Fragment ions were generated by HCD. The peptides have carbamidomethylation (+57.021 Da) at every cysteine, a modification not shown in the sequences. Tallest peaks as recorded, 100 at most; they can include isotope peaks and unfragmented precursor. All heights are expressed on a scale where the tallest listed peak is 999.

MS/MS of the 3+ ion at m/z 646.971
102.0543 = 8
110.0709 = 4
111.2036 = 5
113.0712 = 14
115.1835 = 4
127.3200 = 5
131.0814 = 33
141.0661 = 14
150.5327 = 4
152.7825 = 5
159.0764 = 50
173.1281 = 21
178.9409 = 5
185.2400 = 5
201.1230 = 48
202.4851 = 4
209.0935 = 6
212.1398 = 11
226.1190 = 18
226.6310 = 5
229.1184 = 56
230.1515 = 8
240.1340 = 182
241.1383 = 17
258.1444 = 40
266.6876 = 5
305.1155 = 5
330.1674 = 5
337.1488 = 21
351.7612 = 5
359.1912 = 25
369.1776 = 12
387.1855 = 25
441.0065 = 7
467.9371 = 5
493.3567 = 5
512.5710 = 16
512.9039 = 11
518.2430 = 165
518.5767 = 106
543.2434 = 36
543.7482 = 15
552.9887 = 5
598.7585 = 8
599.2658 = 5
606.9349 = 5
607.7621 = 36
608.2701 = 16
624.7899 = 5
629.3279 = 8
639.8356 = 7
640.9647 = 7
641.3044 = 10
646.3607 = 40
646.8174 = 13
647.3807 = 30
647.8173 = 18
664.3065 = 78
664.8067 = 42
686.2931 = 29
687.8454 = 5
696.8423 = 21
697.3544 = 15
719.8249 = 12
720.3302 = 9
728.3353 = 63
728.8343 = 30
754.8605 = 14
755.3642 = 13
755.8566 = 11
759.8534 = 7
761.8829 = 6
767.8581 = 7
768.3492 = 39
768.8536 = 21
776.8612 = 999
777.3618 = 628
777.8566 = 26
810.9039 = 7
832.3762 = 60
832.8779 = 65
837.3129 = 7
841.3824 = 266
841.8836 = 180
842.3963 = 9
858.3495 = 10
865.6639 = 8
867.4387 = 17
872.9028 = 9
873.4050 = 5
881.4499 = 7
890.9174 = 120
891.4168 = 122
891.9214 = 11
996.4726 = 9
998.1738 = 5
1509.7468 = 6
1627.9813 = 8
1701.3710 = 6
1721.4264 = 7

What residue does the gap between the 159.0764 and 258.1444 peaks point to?
Here the gap is 99.0680, a match for valine (V) with its residue mass of 99.0684.

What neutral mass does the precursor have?
Take the m/z, subtract 1.00728, multiply what remains by 3, and you get 1937.891 Da.

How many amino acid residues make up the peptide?
Length: 17 residues.

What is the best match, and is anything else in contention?
* GTVEPQLEARGDSTYRC, almost certain

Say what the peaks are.
102.0543: Imm-E, 131.0814: a2+, 141.0661: b2-H2O+, 159.0764: b2+, 173.1281: TV-CO internal, 201.1230: TV internal, 226.1190: PQ internal, 229.1184: VE internal, 230.1515: a3+, 240.1340: b3-H2O+, 241.1383: b3-H2O+ iso1, 258.1444: b3+, 330.1674: TVE internal, 359.1912: a4+, 369.1776: b4-H2O+, 387.1855: b4+, 543.2434: y9++, 543.7482: y9++ iso1, 598.7585: y10-H2O++, 599.2658: y10-H2O++ iso1, 607.7621: y10++, 640.9647: prec-H2O+++, 641.3044: prec-H2O+++ iso1, 664.3065: y11++, 664.8067: y11++ iso1, 686.2931: y5+, 719.8249: y12-NH3++, 720.3302: y12-NH3++ iso1, 728.3353: y12++, 728.8343: y12++ iso1, 767.8581: y13-H2O++, 768.3492: y13-NH3++, 768.8536: y13-NH3++ iso1, 776.8612: y13++, 777.3618: y13++ iso1, 777.8566: y13++ iso2, 832.3762: y14-H2O++, 832.8779: y14-H2O++ iso1, 841.3824: y14++, 841.8836: y14++ iso1, 890.9174: y15++, 891.4168: y15++ iso1, 891.9214: y15++ iso2

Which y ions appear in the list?
y5, y9, y10, y11, y12, y13, y14 and y15.

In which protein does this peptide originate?
Filamin-A (FLNA, P21333), residues 428 to 444.